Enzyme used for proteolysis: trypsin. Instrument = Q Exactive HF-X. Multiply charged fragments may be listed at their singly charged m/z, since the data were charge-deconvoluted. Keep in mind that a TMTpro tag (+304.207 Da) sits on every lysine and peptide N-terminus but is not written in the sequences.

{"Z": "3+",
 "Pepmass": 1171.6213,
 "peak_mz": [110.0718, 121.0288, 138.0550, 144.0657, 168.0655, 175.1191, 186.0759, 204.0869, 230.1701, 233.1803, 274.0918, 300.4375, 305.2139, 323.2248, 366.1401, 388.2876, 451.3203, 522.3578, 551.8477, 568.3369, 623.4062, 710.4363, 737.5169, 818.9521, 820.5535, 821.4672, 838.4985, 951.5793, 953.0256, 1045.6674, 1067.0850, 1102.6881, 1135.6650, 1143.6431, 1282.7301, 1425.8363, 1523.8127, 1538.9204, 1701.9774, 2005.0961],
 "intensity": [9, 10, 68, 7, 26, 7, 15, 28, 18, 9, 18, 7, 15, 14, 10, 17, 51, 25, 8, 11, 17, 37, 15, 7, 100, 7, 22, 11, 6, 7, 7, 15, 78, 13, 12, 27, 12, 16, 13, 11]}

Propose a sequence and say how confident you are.
KT[Phospho]PQGPPEIYSDTQFPSLQSTAK
Conf.: very high, 99%

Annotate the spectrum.
305.2139	intact tag
451.3203	y1
522.3578	y2
551.8477	b5-H3PO4^2
568.3369	y8^2
623.4062	y3
710.4363	y4
737.5169	b1
818.9521	b9^2
820.5535	b2-H3PO4
821.4672	y5-NH3
838.4985	y5
951.5793	y6
1045.6674	b4-H3PO4
1067.0850	b14-H3PO4^2
1102.6881	b5-H3PO4
1135.6650	y8
1143.6431	b4
1282.7301	y9
1425.8363	b8-H3PO4
1523.8127	b8
1538.9204	b9-H3PO4
1701.9774	b10-H3PO4
2005.0961	b13-H3PO4

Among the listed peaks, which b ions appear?
b1, b4, b8 and b9.

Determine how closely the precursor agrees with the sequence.
Since the calculated m/z is 1171.6213, the error works out to 0.0 ppm.

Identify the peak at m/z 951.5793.
You are looking at y6 at m/z 951.5793, which corresponds to the last 6 residues (LQSTAK), charge 1+.